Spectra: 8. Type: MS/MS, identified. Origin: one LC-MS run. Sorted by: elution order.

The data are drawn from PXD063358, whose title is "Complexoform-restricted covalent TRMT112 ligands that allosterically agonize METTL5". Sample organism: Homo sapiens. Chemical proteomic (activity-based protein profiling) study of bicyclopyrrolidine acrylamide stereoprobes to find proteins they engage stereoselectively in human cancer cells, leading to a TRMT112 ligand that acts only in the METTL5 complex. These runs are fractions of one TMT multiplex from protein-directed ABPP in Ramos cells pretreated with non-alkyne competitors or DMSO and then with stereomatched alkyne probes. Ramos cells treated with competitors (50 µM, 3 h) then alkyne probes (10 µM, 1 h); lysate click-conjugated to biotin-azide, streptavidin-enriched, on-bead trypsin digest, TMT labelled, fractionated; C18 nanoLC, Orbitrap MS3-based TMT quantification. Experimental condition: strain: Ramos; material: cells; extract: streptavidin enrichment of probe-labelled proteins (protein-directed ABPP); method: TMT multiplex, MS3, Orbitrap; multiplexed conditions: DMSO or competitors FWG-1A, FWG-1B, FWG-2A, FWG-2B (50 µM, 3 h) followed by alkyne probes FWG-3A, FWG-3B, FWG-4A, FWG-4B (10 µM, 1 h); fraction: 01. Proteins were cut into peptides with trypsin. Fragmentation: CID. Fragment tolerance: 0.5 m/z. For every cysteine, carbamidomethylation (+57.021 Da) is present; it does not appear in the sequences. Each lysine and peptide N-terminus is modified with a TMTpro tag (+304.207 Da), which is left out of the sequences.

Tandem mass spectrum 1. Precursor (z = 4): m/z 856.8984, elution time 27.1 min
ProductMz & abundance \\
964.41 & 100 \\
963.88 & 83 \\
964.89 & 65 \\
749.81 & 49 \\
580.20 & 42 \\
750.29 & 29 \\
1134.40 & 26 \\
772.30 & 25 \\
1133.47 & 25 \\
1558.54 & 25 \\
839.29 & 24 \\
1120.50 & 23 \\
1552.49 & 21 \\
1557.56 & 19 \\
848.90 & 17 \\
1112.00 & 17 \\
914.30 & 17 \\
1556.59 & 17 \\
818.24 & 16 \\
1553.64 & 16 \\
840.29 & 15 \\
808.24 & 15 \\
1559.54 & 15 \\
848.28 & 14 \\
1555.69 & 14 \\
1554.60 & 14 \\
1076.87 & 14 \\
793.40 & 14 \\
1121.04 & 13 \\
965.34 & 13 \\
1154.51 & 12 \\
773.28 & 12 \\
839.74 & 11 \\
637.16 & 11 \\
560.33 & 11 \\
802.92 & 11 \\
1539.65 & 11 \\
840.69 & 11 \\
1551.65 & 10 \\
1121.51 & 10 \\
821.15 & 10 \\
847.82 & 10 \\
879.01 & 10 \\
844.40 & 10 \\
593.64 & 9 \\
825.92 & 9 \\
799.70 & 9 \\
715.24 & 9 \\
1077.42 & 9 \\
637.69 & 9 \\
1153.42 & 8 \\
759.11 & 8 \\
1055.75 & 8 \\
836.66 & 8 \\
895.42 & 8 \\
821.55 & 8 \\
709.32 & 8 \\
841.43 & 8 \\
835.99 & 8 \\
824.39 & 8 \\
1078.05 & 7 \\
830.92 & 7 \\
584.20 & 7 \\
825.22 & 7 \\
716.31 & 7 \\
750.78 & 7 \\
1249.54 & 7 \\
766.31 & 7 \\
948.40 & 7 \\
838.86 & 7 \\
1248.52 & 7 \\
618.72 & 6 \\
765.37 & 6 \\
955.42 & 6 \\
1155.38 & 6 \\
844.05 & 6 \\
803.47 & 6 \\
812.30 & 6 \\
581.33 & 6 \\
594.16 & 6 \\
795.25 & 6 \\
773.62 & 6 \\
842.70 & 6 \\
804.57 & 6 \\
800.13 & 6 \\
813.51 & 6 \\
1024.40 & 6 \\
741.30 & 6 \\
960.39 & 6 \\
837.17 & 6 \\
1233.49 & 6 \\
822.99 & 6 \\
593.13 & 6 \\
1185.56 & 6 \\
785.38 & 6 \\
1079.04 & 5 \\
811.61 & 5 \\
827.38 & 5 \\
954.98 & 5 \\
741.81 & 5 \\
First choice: SSEEVDGQHPAQEEVPESPQTSGPEAENR 0.90
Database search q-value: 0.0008
Ion assignments: 580.20 a3+, 715.24 y6+, 749.81 y14++, 772.30 y7+, 773.28 y7+ M+1, 799.70 y15++, 914.30 b14++, 960.39 y9+, 964.41 b15++, 1077.42 b17++, 1120.50 b18++, 1185.56 y11+, 1551.65 b12-H2O+

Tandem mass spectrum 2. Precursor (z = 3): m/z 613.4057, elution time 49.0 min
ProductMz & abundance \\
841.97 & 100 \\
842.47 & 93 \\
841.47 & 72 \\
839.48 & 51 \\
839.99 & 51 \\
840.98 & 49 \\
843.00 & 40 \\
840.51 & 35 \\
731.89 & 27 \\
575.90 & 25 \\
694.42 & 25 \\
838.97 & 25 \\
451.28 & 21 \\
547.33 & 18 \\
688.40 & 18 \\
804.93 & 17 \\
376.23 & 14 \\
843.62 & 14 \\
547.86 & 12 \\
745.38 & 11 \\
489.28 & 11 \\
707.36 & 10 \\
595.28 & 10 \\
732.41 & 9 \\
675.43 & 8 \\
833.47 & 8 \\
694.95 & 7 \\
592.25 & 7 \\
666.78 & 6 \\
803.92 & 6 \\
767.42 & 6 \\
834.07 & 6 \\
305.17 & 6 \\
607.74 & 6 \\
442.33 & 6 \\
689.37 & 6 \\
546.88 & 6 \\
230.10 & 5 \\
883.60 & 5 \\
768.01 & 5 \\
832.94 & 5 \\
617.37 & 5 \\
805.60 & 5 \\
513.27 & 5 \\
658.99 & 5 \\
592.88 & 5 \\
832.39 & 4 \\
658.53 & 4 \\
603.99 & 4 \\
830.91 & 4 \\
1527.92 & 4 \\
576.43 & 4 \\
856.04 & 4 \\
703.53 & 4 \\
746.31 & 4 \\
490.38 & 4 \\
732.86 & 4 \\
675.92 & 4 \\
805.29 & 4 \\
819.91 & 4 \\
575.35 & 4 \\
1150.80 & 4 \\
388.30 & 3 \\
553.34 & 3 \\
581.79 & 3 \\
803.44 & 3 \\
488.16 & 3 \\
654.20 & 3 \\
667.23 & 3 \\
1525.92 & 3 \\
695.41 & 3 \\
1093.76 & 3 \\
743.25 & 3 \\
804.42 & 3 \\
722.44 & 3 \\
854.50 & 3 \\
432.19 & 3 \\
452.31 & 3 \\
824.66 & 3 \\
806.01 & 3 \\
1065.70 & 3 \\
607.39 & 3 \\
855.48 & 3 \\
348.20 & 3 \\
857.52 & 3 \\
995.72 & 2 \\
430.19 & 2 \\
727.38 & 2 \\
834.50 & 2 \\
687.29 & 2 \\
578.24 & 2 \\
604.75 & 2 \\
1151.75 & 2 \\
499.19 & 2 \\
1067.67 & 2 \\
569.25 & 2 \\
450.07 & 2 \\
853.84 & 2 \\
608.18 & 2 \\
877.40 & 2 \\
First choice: ALQAGPLKK 0.99
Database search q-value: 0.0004
Ion assignments: 348.20 a1+, 376.23 b1+, 451.28 y1+, 452.31 y1+ M+1, 489.28 b2+, 490.38 b2+ M+1, 547.33 y4++, 575.90 y5++, 617.37 b3+, 675.43 y7++, 688.40 b4+, 689.37 b4+ M+1, 694.42 b8++, 727.38 b5-H2O+, 731.89 y8++, 745.38 b5+, 746.31 b5+ M+1, 842.47 b6+, 883.60 y2+, 1093.76 y4+, 1150.80 y5+, 1151.75 y5+ M+1

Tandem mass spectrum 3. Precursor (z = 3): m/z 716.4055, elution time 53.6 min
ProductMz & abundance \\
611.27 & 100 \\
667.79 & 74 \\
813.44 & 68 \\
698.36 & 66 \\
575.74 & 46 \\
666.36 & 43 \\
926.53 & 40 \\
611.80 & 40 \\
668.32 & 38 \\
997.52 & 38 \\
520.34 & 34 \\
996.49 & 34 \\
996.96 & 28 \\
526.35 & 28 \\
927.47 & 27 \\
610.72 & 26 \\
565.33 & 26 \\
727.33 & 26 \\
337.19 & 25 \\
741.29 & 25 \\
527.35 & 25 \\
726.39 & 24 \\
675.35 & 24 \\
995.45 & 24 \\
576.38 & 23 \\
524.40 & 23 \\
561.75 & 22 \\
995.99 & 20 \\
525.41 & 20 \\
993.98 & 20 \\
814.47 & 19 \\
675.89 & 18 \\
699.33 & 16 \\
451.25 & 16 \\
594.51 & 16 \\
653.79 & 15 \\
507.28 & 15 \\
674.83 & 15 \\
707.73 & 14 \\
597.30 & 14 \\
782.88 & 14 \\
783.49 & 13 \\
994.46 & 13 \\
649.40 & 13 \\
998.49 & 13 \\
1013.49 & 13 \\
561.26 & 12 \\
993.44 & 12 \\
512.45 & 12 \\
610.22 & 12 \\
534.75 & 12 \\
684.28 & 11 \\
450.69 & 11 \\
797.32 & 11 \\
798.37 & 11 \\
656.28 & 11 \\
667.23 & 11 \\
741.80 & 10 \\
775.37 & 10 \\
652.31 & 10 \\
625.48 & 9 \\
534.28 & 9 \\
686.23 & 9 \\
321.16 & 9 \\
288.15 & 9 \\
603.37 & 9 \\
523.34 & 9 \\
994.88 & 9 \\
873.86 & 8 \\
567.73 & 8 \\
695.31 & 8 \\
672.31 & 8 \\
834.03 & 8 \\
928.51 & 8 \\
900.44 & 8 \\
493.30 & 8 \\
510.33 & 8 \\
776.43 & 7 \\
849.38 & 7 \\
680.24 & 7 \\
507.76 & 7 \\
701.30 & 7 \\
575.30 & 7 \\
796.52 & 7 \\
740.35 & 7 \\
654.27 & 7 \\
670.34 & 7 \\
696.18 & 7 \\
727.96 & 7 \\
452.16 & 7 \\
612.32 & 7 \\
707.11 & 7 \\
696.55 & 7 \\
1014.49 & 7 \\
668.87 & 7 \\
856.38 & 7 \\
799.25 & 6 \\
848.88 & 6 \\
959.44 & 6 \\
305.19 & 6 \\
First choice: QAVHCIHAIFTNK 0.99
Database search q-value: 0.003
Ion assignments: 450.69 b5++, 451.25 y1+, 507.28 b6++, 565.33 y2+, 575.74 b7++, 603.37 b3+, 611.27 b8++, 649.40 y3-NH3+, 666.36 y3+, 667.23 y3+ M+1, 667.79 b9++, 740.35 b4+, 741.29 b10++, 796.52 y4-NH3+, 813.44 y4+, 814.47 y4+ M+1, 900.44 b5+, 926.53 y5+, 927.47 y5+ M+1, 997.52 y6+, 998.49 y6+ M+1, 1013.49 b6+, 1014.49 b6+ M+1

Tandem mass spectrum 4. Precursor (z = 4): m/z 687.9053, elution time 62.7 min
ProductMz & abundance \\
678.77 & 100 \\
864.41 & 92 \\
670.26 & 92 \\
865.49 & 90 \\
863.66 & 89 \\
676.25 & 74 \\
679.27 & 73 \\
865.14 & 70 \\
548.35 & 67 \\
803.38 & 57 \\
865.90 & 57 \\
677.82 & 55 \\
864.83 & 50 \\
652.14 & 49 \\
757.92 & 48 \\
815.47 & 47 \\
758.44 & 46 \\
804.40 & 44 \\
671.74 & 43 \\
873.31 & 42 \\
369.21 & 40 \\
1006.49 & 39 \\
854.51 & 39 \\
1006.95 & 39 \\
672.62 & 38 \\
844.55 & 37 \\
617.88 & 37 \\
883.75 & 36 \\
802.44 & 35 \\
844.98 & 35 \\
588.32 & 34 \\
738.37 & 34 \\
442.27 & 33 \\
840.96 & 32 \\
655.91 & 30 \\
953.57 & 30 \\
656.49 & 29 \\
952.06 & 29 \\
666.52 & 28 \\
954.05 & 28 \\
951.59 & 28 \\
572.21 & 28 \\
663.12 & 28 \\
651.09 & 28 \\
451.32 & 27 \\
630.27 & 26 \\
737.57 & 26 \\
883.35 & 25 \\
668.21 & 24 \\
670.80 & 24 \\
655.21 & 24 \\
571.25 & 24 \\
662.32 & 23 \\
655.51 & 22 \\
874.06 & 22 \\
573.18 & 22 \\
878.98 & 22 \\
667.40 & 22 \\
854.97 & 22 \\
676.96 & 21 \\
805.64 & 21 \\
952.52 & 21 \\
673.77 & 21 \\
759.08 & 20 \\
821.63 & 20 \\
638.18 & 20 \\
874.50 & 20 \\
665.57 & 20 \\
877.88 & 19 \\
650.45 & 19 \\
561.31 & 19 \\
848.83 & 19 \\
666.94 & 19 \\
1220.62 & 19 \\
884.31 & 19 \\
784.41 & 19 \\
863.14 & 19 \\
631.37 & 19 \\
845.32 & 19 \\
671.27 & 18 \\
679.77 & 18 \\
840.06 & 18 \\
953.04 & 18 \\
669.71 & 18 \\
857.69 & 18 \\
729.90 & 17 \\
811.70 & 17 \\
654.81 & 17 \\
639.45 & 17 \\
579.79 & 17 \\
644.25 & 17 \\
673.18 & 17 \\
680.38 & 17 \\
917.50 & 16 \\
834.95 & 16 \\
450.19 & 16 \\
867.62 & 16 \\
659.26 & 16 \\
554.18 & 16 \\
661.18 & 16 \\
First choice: KPTWICPVCDKK 0.90
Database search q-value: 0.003
Ion assignments: 369.21 b1++, 451.32 y1+, 561.31 b4++, 617.88 b5++, 671.74 y11+++, 677.82 y6++, 737.57 b1+, 757.92 y7++, 883.75 y2+, 1006.49 y11++

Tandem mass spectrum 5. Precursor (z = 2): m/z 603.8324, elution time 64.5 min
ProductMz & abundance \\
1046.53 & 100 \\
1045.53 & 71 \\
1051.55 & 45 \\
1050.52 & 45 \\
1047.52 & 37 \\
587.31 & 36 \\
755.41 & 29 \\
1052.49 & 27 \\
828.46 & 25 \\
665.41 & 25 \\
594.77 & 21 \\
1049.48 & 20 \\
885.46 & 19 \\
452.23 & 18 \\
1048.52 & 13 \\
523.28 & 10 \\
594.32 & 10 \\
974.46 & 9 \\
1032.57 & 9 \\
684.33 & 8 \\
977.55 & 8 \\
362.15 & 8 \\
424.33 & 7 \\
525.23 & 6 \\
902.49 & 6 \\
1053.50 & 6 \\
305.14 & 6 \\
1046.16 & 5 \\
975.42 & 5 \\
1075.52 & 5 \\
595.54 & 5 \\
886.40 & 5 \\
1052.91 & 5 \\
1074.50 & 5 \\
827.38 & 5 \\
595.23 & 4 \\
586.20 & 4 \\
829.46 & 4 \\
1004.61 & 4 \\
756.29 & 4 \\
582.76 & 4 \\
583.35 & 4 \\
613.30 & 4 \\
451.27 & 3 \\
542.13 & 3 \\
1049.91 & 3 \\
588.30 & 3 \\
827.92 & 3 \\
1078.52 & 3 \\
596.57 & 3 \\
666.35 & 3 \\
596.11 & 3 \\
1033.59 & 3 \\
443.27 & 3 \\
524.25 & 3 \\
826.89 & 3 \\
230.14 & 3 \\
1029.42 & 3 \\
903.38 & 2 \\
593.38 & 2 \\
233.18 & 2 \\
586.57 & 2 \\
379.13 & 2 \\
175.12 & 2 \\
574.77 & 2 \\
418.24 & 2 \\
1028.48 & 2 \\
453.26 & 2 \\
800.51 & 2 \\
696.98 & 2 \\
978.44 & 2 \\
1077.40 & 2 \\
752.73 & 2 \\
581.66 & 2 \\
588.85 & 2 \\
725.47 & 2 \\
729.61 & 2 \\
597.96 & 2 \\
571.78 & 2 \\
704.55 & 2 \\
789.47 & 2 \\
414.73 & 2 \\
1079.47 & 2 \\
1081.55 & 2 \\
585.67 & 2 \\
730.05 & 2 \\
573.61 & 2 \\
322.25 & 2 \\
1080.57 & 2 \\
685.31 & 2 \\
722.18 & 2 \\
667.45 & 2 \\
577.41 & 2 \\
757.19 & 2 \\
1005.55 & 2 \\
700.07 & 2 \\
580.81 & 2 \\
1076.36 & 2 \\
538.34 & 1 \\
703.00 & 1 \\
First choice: FAAAYGFR 0.99
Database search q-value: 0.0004
Ion assignments: 175.12 y1+, 305.14 y2-NH3+, 362.15 y3-NH3+, 379.13 y3+, 424.33 a1+, 452.23 b1+, 453.26 b1+ M+1, 523.28 b2+, 525.23 y4-NH3+, 594.32 b3+, 594.77 precursor-H2O++, 613.30 y5+, 665.41 b4+, 684.33 y6+, 685.31 y6+ M+1, 755.41 y7+, 756.29 y7+ M+1, 800.51 a5+, 828.46 b5+, 829.46 b5+ M+1, 885.46 b6+, 886.40 b6+ M+1, 1032.57 b7+, 1033.59 b7+ M+1

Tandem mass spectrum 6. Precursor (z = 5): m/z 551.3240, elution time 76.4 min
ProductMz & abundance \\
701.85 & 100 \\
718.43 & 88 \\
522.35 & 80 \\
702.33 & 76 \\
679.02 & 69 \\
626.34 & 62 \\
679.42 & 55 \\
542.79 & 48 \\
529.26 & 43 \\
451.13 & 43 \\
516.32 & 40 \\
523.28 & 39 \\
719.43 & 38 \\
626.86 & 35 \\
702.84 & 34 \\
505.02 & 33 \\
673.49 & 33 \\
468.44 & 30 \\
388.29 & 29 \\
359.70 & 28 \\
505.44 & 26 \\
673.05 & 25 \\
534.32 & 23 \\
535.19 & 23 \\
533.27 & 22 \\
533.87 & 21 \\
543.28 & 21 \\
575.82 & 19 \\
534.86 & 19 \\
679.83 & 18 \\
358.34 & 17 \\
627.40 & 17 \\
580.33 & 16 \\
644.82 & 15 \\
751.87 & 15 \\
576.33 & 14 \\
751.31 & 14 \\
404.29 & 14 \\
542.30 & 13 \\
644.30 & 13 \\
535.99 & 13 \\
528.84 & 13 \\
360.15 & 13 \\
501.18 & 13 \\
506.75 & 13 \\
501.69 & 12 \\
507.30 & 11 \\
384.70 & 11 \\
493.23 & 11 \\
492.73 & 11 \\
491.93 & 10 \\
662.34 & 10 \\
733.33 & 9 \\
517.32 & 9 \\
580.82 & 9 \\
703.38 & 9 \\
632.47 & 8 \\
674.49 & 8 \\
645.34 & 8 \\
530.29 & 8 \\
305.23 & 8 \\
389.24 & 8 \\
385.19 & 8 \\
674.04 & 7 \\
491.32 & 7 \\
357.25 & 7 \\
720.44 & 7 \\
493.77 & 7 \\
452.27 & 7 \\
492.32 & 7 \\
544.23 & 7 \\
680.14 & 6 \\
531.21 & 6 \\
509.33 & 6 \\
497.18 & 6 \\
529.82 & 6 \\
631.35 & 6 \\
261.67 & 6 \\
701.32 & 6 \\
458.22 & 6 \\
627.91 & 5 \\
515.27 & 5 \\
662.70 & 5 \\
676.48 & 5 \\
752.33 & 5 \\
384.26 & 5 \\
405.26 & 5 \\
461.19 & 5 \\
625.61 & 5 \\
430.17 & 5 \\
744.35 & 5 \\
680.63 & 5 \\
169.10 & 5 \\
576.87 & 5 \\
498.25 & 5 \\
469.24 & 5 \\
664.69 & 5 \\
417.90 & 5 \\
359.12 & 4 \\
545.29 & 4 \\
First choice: AALAHPFFQDVTKPVPHLR 0.99
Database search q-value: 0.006
Ion assignments: 384.70 b5++, 451.13 y9+++, 506.75 b7++, 522.35 y4+, 542.30 b3-H2O+, 580.33 b8++, 631.35 b4+, 644.30 b9++, 679.42 b13+++, 701.85 b10++, 718.43 y6+, 719.43 y6+ M+1

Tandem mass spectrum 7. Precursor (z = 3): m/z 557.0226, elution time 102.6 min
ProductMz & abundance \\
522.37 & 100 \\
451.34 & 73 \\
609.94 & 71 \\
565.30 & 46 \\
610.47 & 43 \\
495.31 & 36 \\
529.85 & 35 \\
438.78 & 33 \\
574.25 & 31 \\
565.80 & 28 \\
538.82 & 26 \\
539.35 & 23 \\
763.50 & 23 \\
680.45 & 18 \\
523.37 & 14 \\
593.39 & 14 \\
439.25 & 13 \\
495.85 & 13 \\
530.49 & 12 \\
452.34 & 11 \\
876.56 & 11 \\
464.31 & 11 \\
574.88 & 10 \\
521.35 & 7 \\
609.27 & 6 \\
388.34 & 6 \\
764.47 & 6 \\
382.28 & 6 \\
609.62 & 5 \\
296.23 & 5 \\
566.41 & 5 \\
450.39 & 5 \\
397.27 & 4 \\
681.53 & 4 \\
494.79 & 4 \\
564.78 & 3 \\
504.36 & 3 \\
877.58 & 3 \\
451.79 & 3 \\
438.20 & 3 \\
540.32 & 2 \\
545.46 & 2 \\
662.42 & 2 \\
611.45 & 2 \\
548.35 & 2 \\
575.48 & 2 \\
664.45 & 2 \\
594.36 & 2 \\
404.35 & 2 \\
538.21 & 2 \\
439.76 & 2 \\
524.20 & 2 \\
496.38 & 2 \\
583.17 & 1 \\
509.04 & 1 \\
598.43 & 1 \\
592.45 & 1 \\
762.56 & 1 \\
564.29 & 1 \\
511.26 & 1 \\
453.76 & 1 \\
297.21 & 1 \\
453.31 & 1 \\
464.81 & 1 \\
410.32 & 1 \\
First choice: VPYVIISAAK 0.99
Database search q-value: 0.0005
Ion assignments: 388.34 y5-H2O++, 397.27 y5++, 438.78 b5++, 451.34 y1+, 495.31 b6++, 504.36 y2-H2O+, 522.37 y2+, 523.37 y2+ M+1, 529.85 b7-H2O++, 538.82 b7++, 565.30 b8-H2O++, 574.25 b8++, 593.39 y3+, 594.36 y3+ M+1, 609.94 b9++, 662.42 y4-H2O+, 680.45 y4+, 681.53 y4+ M+1, 763.50 b4+, 764.47 b4+ M+1, 876.56 b5+, 877.58 b5+ M+1

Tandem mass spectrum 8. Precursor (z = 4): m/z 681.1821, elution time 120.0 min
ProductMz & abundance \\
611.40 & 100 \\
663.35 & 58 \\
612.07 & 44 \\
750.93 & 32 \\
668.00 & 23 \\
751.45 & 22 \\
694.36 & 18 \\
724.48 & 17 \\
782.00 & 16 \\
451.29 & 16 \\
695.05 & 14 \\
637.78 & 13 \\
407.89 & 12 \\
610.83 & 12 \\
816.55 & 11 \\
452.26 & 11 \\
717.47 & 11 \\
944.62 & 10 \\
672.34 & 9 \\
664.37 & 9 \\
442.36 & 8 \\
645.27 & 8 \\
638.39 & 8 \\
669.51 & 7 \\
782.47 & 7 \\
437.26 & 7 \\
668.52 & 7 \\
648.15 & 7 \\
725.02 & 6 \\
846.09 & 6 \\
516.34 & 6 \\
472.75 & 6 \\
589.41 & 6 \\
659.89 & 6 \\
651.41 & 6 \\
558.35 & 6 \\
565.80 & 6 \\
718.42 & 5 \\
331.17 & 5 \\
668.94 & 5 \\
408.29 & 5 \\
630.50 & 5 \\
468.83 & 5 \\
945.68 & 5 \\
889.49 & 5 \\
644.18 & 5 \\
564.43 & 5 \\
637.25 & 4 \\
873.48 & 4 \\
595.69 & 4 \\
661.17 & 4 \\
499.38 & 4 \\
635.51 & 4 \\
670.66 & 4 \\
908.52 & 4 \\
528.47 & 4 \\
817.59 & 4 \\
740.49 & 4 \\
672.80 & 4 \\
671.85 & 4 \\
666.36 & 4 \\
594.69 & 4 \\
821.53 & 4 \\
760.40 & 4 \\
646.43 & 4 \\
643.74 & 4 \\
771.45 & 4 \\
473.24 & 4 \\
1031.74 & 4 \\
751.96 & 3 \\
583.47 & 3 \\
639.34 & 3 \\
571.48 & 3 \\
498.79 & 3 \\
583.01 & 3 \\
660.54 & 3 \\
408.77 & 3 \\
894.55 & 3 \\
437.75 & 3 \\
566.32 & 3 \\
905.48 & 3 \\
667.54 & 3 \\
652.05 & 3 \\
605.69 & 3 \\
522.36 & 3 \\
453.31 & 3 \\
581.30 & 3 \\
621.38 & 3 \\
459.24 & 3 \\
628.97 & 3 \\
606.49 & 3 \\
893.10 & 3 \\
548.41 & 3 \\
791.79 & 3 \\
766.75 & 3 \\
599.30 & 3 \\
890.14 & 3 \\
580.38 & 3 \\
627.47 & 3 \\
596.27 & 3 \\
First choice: VTLVVGASQDIIPQLKK 0.99
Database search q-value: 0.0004
Ion assignments: 442.36 y2++, 451.29 y1+, 637.78 b10++, 668.00 y6++, 694.36 b11++, 717.47 b4+, 718.42 b4+ M+1, 724.48 y7++, 750.93 b12++, 782.00 y8++, 816.55 b5+, 817.59 b5+ M+1, 873.48 b6+, 944.62 b7+, 945.68 b7+ M+1